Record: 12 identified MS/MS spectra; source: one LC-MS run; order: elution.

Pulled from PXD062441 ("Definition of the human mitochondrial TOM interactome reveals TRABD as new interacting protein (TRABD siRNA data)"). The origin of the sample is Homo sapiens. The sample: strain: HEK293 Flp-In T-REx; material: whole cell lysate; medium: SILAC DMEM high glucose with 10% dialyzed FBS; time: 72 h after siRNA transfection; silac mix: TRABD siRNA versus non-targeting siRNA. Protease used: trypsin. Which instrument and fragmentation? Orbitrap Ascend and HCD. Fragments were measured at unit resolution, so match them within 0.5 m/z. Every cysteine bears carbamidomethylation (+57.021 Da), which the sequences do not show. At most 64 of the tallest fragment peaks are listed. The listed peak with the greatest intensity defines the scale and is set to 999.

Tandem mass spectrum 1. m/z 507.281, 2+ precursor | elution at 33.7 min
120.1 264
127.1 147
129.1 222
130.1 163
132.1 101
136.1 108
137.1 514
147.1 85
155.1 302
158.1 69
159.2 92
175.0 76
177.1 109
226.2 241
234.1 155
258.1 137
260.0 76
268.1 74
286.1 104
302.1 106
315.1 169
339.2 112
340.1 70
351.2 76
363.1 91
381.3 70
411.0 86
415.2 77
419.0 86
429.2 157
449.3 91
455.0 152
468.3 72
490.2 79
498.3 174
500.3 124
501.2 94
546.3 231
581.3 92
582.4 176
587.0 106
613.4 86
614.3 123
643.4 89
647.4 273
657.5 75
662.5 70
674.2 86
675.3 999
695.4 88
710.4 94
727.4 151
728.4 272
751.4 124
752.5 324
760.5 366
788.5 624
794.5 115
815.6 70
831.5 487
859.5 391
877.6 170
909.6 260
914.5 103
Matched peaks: 675.3 b5 | 788.5 b6 | 137.1 y1-H2O | 859.5 b7 | 155.1 y1 | 647.4 a5 | 120.1 imm(F) | 226.2 y2 | 546.3 b4 | 498.3 p-H2O++ | 339.2 y3 | 286.1 a2 | 415.2 b3 | 657.5 b5-H2O | 468.3 y4
Hits:
1. R[Label:13C(6)15N(4)]FTMELAK[Label:13C(6)15N(2)]: confident, 99%
Mods: a heavy SILAC label on R1 and a heavy SILAC label on K8
Matched intensity: 41%

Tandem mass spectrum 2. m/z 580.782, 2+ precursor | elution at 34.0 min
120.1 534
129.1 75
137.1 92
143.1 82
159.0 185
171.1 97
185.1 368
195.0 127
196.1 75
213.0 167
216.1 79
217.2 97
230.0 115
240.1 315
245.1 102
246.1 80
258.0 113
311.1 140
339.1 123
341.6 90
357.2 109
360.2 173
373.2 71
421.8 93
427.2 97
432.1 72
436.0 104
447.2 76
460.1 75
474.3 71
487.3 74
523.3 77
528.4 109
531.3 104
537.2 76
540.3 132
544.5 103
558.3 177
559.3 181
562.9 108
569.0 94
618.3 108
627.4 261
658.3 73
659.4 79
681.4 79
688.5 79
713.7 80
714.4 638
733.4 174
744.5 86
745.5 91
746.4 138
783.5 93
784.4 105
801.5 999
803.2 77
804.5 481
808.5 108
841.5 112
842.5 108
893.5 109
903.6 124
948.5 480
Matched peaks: 801.5 y7 | 714.4 y6 | 120.1 imm(F) | 948.5 y8 | 185.1 a2 or y1 | 627.4 y5 | 360.2 b3 | 213.0 b2 | 540.3 y4 | 195.0 b2-H2O | 784.4 y7-NH3 | 427.2 y3 | 447.2 b4
Hits:
1. DPFSSSLQNR[Label:13C(6)15N(4)]: confident, 99%
Mods: a heavy SILAC label on R10
Matched intensity: 42%
Protein: ATP-dependent RNA helicase DHX30 (DHX30, Q7L2E3)
Protein positions: 909-918
Taxon: Homo sapiens

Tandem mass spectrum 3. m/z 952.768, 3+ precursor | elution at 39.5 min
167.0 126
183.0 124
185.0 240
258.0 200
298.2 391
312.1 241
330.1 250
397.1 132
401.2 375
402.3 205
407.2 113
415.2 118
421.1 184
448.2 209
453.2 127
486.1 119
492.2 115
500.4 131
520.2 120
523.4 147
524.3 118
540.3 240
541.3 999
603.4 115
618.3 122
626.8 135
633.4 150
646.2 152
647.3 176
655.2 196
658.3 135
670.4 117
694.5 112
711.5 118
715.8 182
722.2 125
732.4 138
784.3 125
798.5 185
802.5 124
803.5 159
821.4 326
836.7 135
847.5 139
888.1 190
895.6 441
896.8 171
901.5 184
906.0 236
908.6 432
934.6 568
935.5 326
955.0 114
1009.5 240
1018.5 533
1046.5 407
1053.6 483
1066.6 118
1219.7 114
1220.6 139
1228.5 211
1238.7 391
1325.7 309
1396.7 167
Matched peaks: 541.3 y5 | 1018.5 y21++ | 1053.6 y10 | 895.6 y8 | 1046.5 b10 | 1238.7 y12 | 401.2 b4 | 821.4 b7 | 1325.7 y13 | 185.0 y1 | 1009.5 y21-H2O++ | 906.0 y18++ | 1228.5 y24++ | 798.5 y7 | 896.8 y8 isotope | 1396.7 y14 | 803.5 b7-H2O | 523.4 y5-H2O | 1220.6 y12-H2O | 658.3 b6 | 670.4 y6 | 1219.7 y24-H2O++
Hits:
1. VTEAPCYPGAPSTEASGQTGPQEPTSAR[Label:13C(6)15N(4)]: confident, 99%
Mods: a heavy SILAC label on R28
Matched intensity: 47%
Protein: Alpha-taxilin (TXLNA, P40222)
Protein positions: 518-545
Taxon: Homo sapiens

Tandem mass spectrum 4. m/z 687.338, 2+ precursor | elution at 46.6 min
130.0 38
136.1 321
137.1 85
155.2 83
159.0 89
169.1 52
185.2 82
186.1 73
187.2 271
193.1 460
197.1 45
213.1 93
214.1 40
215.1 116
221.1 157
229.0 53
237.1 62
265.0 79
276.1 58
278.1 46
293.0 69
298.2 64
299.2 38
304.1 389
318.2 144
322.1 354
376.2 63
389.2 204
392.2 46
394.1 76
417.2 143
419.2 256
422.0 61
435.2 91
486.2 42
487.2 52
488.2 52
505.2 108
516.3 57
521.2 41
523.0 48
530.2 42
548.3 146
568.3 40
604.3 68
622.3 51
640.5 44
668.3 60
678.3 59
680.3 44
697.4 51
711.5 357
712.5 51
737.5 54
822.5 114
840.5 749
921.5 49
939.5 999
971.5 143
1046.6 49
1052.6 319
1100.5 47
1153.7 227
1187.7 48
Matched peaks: 939.5 y7 | 840.5 y6 | 193.1 a2 | 304.1 b3-H2O | 711.5 y5 | 322.1 b3 | 136.1 imm(Y) | 1052.6 y8 | 419.2 y3 | 1153.7 y9 | 221.1 b2 | 548.3 y4 | 318.2 y2 | 417.2 b4-H2O | 822.5 y6-H2O | 435.2 b4 | 155.2 y1 | 516.3 b5-H2O | 712.5 y5 isotope | 921.5 y7-H2O | 530.2 y4-H2O
Hits:
1. GYTLVEYETYK[Label:13C(6)15N(2)]: confident, 99%
Mods: a heavy SILAC label on K11
Matched intensity: 65%
Protein: RNA-binding protein 8A (RBM8A, Q9Y5S9)
Protein positions: 115-125
Taxon: Homo sapiens

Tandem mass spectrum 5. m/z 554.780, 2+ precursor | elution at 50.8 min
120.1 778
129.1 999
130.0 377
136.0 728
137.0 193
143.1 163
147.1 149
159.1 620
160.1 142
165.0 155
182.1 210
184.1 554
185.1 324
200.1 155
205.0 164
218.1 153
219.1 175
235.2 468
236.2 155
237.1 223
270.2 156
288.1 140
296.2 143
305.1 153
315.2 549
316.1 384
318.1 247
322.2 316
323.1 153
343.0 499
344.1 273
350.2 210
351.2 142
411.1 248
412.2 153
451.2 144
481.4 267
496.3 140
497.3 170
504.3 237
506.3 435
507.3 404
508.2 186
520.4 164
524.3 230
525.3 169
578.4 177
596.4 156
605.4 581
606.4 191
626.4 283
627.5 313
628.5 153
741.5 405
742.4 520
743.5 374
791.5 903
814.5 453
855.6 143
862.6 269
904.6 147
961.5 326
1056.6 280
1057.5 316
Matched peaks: 791.5 y6 | 136.0 imm(Y) | 159.1 imm(W) | 605.4 y5 | 961.5 y8 | 481.4 y8++ | 318.1 b3 or y2 | 504.3 y4 | 606.4 y5 isotope | 205.0 b2 | 904.6 y7
Hits:
1. FGIWTGEYK[Label:13C(6)15N(2)]: confident, 99%
Mods: a heavy SILAC label on K9
Matched intensity: 23%
Protein: Zinc finger CCHC domain-containing protein 3 (ZCCHC3, Q9NUD5)
Protein positions: 290-298
Taxon: Homo sapiens

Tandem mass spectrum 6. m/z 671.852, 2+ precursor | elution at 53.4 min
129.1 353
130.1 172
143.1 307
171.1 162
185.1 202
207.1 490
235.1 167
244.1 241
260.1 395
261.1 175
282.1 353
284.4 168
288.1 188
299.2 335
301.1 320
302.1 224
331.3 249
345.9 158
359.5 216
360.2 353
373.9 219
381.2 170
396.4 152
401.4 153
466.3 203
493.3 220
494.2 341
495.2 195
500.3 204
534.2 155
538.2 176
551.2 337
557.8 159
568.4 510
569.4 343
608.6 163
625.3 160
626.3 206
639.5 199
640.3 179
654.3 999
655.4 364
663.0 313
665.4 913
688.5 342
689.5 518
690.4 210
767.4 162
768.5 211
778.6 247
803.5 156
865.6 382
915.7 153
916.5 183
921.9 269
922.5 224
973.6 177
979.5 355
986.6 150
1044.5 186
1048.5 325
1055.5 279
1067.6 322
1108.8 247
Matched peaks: 665.4 y6 | 207.1 a2 | 865.6 y8 | 979.5 y9 | 282.1 y2 | 663.0 p-H2O++ | 778.6 y7 | 1108.8 y10 | 185.1 y1 | 1044.5 b10-NH3 | 381.2 y3 | 235.1 b2 | 608.6 y5
Hits:
1. SFENSLGINVPR[Label:13C(6)15N(4)]: confident, 99%
Mods: a heavy SILAC label on R12
Matched intensity: 24%
Protein: UTP--glucose-1-phosphate uridylyltransferase (UGP2, Q16851)
Protein positions: 378-389
Taxon: Homo sapiens

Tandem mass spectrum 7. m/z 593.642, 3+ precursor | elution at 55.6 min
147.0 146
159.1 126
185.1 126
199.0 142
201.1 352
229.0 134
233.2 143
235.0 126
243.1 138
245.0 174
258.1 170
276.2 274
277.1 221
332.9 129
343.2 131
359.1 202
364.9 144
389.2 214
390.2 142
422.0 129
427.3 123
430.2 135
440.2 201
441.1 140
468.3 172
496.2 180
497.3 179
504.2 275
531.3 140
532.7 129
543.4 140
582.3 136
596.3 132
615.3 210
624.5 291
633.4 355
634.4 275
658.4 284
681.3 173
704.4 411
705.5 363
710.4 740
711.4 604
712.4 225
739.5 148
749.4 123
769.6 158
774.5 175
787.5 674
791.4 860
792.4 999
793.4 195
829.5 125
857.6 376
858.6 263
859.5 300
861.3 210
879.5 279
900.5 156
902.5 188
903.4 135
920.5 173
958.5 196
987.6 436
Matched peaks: 792.4 b7 | 787.5 y7 | 987.6 y9 | 658.4 y6 | 879.5 b8 | 359.1 y3 | 440.2 b8++ | 793.4 b7 isotope | 774.5 b7-H2O | 900.5 y8 | 739.5 b14++ | 543.4 y5 | 430.2 y4 | 332.9 b6++
Hits:
1. TPK[Label:13C(6)15N(2)]EEAQSLEDLAGFK[Label:13C(6)15N(2)]: confident, 99%
Mods: a heavy SILAC label on K3 and a heavy SILAC label on K16
Matched intensity: 27%
Protein: Proliferation marker protein Ki-67 (MKI67, P46013)
Taxon: Homo sapiens

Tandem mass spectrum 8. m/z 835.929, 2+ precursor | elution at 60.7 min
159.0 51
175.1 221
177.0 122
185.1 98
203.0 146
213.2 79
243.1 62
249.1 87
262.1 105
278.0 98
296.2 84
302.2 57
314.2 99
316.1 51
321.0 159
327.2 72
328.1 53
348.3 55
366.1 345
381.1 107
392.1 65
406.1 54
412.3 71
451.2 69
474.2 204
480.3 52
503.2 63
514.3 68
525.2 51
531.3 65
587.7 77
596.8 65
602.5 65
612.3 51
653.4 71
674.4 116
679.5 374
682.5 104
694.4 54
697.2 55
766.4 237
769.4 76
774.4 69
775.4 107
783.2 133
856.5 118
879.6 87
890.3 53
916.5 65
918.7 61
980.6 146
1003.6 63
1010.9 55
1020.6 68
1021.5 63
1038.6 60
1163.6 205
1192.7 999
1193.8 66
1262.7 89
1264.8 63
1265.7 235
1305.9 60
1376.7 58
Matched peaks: 1192.7 y11 | 679.5 y6 | 366.1 b3 | 766.4 y7 | 175.1 a2 | 980.6 y9 | 203.0 b2 | 775.4 b7-NH3 | 185.1 b2-H2O | 879.6 y8 | 653.4 y12++ | 774.4 b7-H2O | 451.2 a4 | 1193.8 y11 isotope | 596.8 y11++ | 1305.9 y12 | 348.3 b3-H2O
Hits:
1. AMYLPDTLSPADQLK[Label:13C(6)15N(2)]: confident, 99%
Mods: a heavy SILAC label on K15
Matched intensity: 45%
Protein: Mitochondrial proton/calcium exchanger protein (LETM1, O95202)
Protein positions: 420-434
Taxon: Homo sapiens

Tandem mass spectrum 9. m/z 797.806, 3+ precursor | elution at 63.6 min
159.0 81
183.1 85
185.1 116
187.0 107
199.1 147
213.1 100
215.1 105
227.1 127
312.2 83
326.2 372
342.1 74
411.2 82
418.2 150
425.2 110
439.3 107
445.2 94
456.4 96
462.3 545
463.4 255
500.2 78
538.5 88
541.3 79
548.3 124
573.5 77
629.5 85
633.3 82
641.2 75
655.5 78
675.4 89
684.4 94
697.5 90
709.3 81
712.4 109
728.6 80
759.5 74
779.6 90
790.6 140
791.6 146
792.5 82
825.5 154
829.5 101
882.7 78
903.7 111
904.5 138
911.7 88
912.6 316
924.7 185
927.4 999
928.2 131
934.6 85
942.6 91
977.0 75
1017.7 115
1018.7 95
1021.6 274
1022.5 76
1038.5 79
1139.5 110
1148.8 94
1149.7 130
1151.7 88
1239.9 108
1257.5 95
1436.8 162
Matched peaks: 927.4 y18++ | 326.2 b3 | 912.6 y9 | 1436.8 y14 | 199.1 a2 | 791.6 a8 | 227.1 b2 | 185.1 y1 | 1139.5 y11 or y22++ | 439.3 b4 | 684.4 b13++ | 911.7 b18++ | 538.5 b5 | 641.2 y6 | 977.0 y19++
Hits:
1. LIVLVPPSK[Label:13C(6)15N(2)]PTVNIPSSATIGNR[Label:13C(6)15N(4)]: confident, 98%
Mods: a heavy SILAC label on K9 and a heavy SILAC label on R23
Matched intensity: 35%
Protein: Junctional adhesion molecule A (F11R, Q9Y624)
Protein positions: 126-148
Taxon: Homo sapiens

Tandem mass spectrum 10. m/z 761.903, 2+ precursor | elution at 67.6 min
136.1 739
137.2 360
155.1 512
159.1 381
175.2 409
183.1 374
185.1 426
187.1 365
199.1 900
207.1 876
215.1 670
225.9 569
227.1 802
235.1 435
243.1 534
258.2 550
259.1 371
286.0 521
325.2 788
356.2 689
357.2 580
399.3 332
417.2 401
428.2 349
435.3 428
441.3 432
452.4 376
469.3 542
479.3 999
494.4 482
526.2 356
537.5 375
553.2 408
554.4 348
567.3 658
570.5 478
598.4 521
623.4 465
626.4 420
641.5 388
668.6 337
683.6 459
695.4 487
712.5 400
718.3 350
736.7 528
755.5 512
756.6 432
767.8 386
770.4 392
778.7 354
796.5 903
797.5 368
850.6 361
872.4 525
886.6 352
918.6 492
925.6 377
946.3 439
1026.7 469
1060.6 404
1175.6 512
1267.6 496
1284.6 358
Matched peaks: 479.3 y4 | 207.1 a2 | 136.1 imm(Y) | 155.1 y1 | 1175.6 y10 | 755.5 y6 | 918.6 y7 | 235.1 b2 | 435.3 b4 | 626.4 y5 | 417.2 b4-H2O
Hits:
1. SFLSGLYEFPLNK[Label:13C(6)15N(2)]: confident, 99%
Mods: a heavy SILAC label on K13
Matched intensity: 20%
Protein: tRNA (adenine(58)-N(1))-methyltransferase non-catalytic subunit TRM6 (TRMT6, Q9UJA5)
Protein positions: 249-261
Taxon: Homo sapiens

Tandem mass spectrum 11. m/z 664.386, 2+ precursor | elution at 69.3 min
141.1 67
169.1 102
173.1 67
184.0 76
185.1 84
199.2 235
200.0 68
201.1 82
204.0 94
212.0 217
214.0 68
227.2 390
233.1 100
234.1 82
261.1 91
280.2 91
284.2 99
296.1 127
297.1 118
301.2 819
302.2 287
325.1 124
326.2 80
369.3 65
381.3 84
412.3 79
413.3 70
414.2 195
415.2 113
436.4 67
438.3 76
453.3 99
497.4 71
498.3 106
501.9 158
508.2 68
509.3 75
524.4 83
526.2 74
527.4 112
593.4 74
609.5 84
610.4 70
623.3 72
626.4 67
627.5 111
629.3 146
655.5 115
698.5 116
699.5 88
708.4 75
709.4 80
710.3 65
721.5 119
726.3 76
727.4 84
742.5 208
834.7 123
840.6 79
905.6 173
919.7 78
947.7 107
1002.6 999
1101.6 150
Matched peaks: 1002.6 y8 | 227.2 b2 | 199.2 a2 | 742.5 y6 | 905.6 y7 | 501.9 y8++ | 1101.6 y9 | 629.3 y5 | 655.5 p-H2O++ | 498.3 y4 | 453.3 y7++ | 280.2 y2-H2O | 185.1 y1 | 326.2 b3 | 369.3 y3
Hits:
1. LLVPYLMEAIR[Label:13C(6)15N(4)]: confident, 99%
Mods: a heavy SILAC label on R11
Matched intensity: 36%
Protein: Hydroxyacyl-coenzyme A dehydrogenase, mitochondrial (HADH, Q16836)
Protein positions: 222-232
Taxon: Homo sapiens

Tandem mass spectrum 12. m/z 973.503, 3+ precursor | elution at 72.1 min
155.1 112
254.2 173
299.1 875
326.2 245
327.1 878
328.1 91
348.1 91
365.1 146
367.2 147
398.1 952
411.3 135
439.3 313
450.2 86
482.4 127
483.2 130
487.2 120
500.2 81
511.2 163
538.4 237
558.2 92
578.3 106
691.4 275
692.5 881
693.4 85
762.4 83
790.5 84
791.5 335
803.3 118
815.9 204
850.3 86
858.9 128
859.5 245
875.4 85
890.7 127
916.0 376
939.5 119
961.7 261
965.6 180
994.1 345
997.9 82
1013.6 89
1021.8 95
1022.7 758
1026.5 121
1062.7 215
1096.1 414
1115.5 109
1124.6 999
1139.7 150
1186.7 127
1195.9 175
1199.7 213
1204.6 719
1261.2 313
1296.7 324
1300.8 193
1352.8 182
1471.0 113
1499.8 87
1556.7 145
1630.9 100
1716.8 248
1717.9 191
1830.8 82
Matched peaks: 1124.6 y22++ | 398.1 b3 | 692.5 y6 | 327.1 b2 | 299.1 a2 | 1022.7 y20++ | 1204.6 y23++ | 1096.1 y21++ | 916.0 y17++ | 994.1 y19++ | 791.5 y7 | 1296.7 y25++ | 1261.2 y24++ | 961.7 y9 | 859.5 y16++ | 1062.7 y10 | 1199.7 y11 | 815.9 y15++ | 1300.8 y12 | 965.6 y18++ | 1195.9 y23-H2O++ | 254.2 y2 | 511.2 b4 | 367.2 y3 | 483.2 a4 | 482.4 y4 | 890.7 y8 | 1471.0 y14 | 155.1 y1 | 1630.9 y15 | 1013.6 y20-H2O++ | 693.4 y6 isotope | 875.4 b7
Hits:
1. YYALCGFGGVLSCGLTHTAVVPLDLVK[Label:13C(6)15N(2)]: confident, 99%
Mods: a heavy SILAC label on K27
Matched intensity: 73%
Protein: Isoform B of Solute carrier family 25 member 3 (SLC25A3, Q00325-2)
Protein positions: 63-89
Taxon: Homo sapiens